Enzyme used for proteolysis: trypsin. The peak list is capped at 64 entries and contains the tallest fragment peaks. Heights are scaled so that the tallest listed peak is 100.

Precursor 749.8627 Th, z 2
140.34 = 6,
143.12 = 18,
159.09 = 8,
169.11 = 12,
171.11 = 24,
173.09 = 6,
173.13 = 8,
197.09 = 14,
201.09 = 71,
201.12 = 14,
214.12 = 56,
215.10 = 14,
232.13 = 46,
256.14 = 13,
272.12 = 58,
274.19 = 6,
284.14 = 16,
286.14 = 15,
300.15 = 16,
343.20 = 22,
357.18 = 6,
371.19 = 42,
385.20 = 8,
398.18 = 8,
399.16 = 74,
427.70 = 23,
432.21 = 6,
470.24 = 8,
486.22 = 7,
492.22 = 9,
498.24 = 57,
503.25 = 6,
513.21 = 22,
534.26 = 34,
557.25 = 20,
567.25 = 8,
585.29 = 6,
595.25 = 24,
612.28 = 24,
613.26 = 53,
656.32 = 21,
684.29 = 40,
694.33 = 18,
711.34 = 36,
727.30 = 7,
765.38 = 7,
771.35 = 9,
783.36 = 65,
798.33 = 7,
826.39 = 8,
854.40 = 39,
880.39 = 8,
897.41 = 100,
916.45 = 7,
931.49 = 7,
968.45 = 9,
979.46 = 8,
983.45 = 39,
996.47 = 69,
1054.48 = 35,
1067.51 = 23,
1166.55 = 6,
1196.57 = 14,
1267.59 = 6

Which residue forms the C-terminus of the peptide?
Asparagine (N)

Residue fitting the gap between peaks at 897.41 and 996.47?
The step is 99.06; valine (V) has residue mass 99.07 and matches it.

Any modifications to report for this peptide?
No, none.

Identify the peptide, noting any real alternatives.
VNPWDVDAVAEAVN (prob. 99%)

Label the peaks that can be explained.
159.09: immonium W, 197.09: b2-NH3, 214.12: b2, 215.10: y2-NH3, 232.13: y2, 272.12: internal AEA, 286.14: y3-NH3, 300.15: internal VAE, 357.18: internal DAVA, 371.19: internal AVAE, 398.18: internal NPW, 399.16: internal PWD, 432.21: y4, 486.22: y5-NH3, 498.24: internal PWDV, 503.25: y5, 513.21: internal NPWD, 585.29: y6-NH3, 595.25: b5-NH3, 612.28: b5, 613.26: internal PWDVD, 656.32: y7-NH3, 684.29: internal PWDVDA, 694.33: b6-NH3, 711.34: b6, 771.35: y8-NH3, 880.39: b8-NH3, 897.41: b8, 979.46: b9-NH3, 996.47: b9, 1067.51: b10, 1196.57: b11, 1267.59: b12

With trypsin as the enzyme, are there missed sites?
Missed cleavages: none.

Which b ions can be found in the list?
b2, b5, b6, b8, b9, b10, b11 and b12.

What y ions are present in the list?
y2, y4 and y5.

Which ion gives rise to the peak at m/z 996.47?
The annotation at m/z 996.47 is b9, which stands for the first 9 residues (VNPWDVDAV), charge 1+.